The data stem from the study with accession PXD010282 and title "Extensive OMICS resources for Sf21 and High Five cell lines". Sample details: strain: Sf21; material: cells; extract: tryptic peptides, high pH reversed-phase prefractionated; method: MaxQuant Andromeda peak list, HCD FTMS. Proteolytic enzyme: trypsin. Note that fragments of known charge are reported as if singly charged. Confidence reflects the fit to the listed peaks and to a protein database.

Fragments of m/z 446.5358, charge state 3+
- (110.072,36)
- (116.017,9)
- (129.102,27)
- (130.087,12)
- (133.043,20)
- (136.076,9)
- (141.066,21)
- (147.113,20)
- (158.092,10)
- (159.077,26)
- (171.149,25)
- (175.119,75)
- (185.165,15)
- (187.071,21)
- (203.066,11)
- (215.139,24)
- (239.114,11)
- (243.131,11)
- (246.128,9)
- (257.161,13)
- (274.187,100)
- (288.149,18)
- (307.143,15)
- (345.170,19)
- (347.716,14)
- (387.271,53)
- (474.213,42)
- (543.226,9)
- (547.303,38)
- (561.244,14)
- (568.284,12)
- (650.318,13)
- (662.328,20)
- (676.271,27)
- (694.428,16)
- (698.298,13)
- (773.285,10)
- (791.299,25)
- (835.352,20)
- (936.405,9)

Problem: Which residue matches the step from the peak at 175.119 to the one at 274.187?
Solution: The two peaks differ by 99.068; this matches valine (V), residue mass 99.068.

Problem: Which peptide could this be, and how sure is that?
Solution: RMGESDDC(+57.02)IVR (near certain)

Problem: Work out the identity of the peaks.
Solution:
- immonium C(cam), 133.043
- y1-NH3, 158.092
- int. GE-CO, 159.077
- y1, 175.119
- int. GE, 187.071
- int. SD, 203.066
- y2-NH3, 257.161
- y2, 274.187
- b2, 288.149
- b3, 345.170
- y3, 387.271
- b4, 474.213
- y4, 547.303
- b5, 561.244
- y5, 662.328
- b6, 676.271
- b7-H2O, 773.285
- b7, 791.299

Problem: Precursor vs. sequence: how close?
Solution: From the calculated m/z, 446.5361, an error of -0.6 ppm follows.

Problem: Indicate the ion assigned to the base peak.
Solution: What appears at m/z 274.187 is y2, namely the last 2 residues (VR), charge 1+.

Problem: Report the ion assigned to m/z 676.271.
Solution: The signal at m/z 676.271 corresponds to b6, namely the first 6 residues (RMGESD), charge 1+.

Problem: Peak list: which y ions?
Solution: y1, y2, y3, y4 and y5.